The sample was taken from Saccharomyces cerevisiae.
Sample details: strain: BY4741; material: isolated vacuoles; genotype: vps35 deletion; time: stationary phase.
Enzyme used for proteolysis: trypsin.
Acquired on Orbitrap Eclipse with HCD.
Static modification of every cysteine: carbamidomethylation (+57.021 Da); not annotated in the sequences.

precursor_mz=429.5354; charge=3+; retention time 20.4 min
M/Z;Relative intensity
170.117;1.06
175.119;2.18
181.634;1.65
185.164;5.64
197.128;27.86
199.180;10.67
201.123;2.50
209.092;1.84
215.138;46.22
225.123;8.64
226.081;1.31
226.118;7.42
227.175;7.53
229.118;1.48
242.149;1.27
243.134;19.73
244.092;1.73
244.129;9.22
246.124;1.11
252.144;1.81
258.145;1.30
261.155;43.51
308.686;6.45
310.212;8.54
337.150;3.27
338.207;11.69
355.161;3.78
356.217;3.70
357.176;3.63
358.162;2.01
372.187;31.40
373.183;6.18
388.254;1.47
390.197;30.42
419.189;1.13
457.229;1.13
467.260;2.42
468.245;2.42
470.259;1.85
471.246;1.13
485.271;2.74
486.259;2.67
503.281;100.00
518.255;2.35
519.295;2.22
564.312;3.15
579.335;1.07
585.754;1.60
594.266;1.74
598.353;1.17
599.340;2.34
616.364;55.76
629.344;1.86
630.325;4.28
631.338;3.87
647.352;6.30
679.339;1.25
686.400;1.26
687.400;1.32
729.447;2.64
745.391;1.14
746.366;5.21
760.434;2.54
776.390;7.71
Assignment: VCNHPDLFER
Posterior probability: 0.90
Elemental formula: C55H83N17O17S; Calculated mass: 1285.5874 Da; Intensity explained: 5%; Cleavages seen: 7 of 9; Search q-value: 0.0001; Protein match: Chromatin-remodeling ATPase INO80 (INO80, P53115); Protein positions: 1010-1019; Taxon: Saccharomyces cerevisiae; Precursor neutral mass: 1285.584 Da
Identified fragments:
ion	m/z
y1	175.12
y3^2+	226.12
y7^2+	457.23
y4	564.31
y9-NH3^2+	585.75
y9^2+	594.27
y5	679.34
y6	776.39